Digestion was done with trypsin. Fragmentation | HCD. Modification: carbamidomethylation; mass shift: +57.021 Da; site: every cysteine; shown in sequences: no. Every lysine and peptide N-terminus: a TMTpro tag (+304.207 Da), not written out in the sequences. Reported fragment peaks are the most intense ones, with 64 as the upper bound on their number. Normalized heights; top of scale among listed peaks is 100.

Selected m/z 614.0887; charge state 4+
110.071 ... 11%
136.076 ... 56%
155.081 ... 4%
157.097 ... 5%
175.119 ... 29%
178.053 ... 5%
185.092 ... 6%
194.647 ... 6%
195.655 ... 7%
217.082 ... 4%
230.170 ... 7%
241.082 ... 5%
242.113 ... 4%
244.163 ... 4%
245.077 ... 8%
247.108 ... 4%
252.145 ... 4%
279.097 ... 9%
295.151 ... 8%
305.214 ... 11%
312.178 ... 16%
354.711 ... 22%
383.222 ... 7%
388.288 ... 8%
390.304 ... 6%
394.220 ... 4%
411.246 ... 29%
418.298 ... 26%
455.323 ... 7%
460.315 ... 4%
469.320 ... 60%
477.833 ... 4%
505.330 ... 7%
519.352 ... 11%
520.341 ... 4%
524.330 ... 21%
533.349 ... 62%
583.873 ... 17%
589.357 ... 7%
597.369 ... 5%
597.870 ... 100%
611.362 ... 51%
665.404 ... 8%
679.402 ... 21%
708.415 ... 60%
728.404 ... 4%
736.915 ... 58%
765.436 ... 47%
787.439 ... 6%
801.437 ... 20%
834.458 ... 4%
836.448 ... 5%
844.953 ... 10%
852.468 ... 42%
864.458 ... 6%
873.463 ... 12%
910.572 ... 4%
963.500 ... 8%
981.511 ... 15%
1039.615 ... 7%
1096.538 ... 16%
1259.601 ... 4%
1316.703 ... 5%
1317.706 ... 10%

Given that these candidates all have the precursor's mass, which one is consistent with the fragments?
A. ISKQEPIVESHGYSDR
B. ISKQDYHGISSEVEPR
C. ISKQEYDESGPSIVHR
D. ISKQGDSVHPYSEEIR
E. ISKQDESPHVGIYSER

C - ISKQEYDESGPSIVHR.

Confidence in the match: near certain, 99%
Interpreted peaks:
110.071: Imm-H
136.076: Imm-Y
155.081: internal GP
157.097: internal PS-CO
175.119: y1
185.092: internal PS
217.082: internal ES
242.113: internal SGP
245.077: internal DE
279.097: internal YD
295.151: y2-NH3
305.214: tag ion
312.178: y2
354.711: y6^2+
383.222: y7^2+
390.304: a1
394.220: y3-NH3
411.246: y3
418.298: b1
460.315: b3-H2O^2+
469.320: b3^2+
505.330: b2
520.341: internal SK
524.330: y4
533.349: b4^2+
589.357: b5-NH3^2+
597.870: b5^2+
611.362: y5
679.402: b6^2+
708.415: y6
728.404: b7-NH3^2+
736.915: b7^2+
765.436: y7
801.437: b8^2+
834.458: y8-H2O
844.953: b9^2+
852.468: y8
864.458: b10-H2O^2+
873.463: b10^2+
963.500: y9-H2O
981.511: y9
1096.538: y10
1259.601: y11